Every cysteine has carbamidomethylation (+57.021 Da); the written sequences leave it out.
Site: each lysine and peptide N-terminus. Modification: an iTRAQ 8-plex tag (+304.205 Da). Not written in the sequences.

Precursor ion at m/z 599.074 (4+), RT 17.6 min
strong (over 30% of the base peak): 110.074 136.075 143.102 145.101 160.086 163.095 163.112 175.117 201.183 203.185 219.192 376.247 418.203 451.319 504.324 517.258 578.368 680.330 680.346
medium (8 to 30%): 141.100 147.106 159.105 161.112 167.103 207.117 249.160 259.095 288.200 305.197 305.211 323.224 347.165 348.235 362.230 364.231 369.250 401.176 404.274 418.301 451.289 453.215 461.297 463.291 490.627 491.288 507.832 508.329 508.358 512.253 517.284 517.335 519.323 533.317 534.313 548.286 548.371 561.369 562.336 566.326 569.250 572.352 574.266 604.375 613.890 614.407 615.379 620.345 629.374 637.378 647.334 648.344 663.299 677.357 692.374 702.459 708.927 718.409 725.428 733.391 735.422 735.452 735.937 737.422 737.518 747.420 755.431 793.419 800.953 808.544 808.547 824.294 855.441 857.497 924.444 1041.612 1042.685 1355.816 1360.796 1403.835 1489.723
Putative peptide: KAPHLAENMIYVAGDR
Estimated confidence: confident, 99%
Close rivals: -
Calculated monoisotopic mass: 2392.3147 Da
Bonds covered: 11 of 15
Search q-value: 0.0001
Organism: Arachis hypogaea
Measured neutral mass: 2392.267 Da
Stretches of unproven order: P3-L5, Y11-V12, G14-D15
Fragment annotation:
- imm. Y, 136.075
- imm. H, 110.074
- y1, 175.117
- y4, 418.203
- b5 2+, 578.368
- y6, 680.330
- y4-NH3, 401.176
- y7, 793.419
- intact tag, 305.211
- b8 2+, 735.452
- b9 3+, 534.313
- b7, 1355.816
- b9 2+, 800.953
- b8 3+, 490.627
- y3, 347.165
- b1, 737.518
- y8, 924.444
- b2, 808.547
- b10 2+, 857.497
- y6-NH3, 663.299
- b6 2+, 613.890

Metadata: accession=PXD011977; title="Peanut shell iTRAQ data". Sample organism: Arachis hypogaea. Recorded for this sample: run type: fraction series; material: shell; extract: high-pH reversed-phase peptide fraction; itraq channels: mixed treatment conditions. Cleavage enzyme: trypsin. For these measurements the instrument was TripleTOF 5600.